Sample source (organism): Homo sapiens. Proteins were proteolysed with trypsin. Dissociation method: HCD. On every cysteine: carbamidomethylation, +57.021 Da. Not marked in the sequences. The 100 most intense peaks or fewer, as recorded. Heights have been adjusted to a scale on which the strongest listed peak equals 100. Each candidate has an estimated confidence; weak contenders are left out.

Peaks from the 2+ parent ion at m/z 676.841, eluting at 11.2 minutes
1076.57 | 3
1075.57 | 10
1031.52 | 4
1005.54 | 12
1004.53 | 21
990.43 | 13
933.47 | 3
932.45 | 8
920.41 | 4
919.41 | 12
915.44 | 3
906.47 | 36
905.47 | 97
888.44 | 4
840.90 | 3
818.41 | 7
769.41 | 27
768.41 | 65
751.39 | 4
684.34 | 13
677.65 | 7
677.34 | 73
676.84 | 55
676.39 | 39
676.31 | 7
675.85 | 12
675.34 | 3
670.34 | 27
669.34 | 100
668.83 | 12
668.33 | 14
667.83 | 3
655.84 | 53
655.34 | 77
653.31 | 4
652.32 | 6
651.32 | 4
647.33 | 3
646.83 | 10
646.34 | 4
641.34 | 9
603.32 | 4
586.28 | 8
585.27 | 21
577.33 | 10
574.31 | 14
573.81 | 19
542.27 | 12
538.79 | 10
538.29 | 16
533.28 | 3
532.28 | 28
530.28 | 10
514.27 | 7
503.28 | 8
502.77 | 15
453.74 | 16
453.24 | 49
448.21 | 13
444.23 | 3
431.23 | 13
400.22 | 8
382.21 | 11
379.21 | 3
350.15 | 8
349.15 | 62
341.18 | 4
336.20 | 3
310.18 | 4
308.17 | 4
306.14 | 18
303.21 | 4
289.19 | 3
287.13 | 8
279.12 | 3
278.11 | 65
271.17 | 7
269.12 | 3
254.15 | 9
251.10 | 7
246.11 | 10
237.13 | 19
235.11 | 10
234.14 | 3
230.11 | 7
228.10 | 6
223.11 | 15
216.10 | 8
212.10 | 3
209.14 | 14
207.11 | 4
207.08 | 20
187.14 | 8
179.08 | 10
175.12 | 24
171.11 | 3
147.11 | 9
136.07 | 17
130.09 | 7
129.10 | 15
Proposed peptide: (carb)-YAAVHVHTNAAR
Conf.: very high
Other candidates: none in contention
Monoisotopic mass: 1351.6745 Da | Explained intensity: 68% | Backbone bonds with an ion: 9 of 11 | Organism: Homo sapiens
Assignments:
* 136.07 = Y immonium
* 171.11 = internal AV
* 175.12 = y1
* 179.08 = a1
* 207.08 = b1
* 209.14 = internal VH-28
* 216.10 = internal TN
* 237.13 = internal VH
* 269.12 = internal TNA-18
* 278.11 = b2
* 279.12 = b2 13C
* 287.13 = internal TNA
* 308.17 = internal AVH
* 336.20 = internal VHV
* 349.15 = b3
* 350.15 = b3 13C
* 379.21 = internal AAVH
* 431.23 = y4
* 444.23 = y8-18^2
* 448.21 = b4
* 453.24 = y8^2
* 453.74 = y8^2 13C
* 502.77 = y9^2
* 514.27 = y5-18
* 532.28 = y5
* 538.29 = y10^2
* 538.79 = y10^2 13C
* 573.81 = y11^2
* 574.31 = y11^2 13C
* 585.27 = b5
* 651.32 = y6-18
* 652.32 = y6-17
* 667.83 = parent-18^2
* 668.33 = parent-17^2
* 668.83 = parent-17^2 13C
* 669.34 = y6
* 670.34 = y6 13C
* 676.84 = parent^2
* 677.34 = parent^2 13C
* 684.34 = b6
* 751.39 = y7-17
* 768.41 = y7
* 769.41 = y7 13C
* 888.44 = y8-17
* 905.47 = y8
* 906.47 = y8 13C
* 1004.53 = y9
* 1005.54 = y9 13C
* 1075.57 = y10